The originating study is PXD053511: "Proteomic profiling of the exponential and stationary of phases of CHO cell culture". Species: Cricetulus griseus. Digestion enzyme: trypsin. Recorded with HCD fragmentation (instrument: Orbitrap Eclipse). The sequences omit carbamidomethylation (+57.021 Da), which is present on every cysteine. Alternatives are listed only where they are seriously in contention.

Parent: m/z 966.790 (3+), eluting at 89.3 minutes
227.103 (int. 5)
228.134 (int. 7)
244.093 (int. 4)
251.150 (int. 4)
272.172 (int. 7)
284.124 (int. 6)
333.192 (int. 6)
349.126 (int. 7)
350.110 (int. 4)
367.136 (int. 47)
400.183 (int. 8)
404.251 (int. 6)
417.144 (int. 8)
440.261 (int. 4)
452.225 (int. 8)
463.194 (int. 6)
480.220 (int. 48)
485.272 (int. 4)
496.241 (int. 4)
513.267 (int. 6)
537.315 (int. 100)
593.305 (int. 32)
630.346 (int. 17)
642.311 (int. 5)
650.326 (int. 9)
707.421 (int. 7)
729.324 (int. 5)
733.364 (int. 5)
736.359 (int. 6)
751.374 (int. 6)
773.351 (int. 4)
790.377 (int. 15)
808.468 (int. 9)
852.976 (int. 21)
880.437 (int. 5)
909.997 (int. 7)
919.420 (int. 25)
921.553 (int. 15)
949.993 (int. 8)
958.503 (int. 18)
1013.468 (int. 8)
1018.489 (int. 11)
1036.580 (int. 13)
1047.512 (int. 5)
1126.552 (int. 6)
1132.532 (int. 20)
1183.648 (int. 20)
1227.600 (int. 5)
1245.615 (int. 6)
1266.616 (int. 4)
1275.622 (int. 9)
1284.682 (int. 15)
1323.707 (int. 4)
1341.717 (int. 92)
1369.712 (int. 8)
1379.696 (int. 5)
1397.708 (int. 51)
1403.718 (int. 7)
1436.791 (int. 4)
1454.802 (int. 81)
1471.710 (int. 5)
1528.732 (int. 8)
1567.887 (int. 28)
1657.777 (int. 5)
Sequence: GDINIEGPSMNIEGPELNVECPEGSLK (0.99)
Mods: only the fixed ones
Theoretical neutral mass: 2897.3423 Da
Matched intensity: 17%
Bond coverage: 13 of 26
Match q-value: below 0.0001
Peak assignments: 400.18 = b4 | 404.25 = y4 | 485.27 = a5 | 496.24 = b5-NH3 | 513.27 = b5 | 630.35 = y6 | 642.31 = b6 | 736.36 = y13²⁺ | 773.35 = y7-NH3 | 790.38 = y7 | 919.42 = y8 | 1018.49 = y9 | 1132.53 = y10 | 1227.60 = y11-H2O | 1245.62 = y11 | 1471.71 = y13 | 1528.73 = y14 | 1657.78 = y15
Likely also present: DNHLLGTFDLTGIPPAPR/2 at m/z 967.51, with 272.17 = y2 | 367.14 = b3 | 440.26 = y4 | 480.22 = b4 | 537.32 = y5 | 593.31 = b5 | 650.33 = b6 | 707.42 = y7 | 751.37 = b7 | 808.47 = y8 | 921.55 = y9 | 1013.47 = b9 | 1036.58 = y10 | 1126.55 = b10 | 1183.65 = y11 | 1341.72 = y13 | 1397.71 = b13 | 1454.80 = y14 | 1567.89 = y15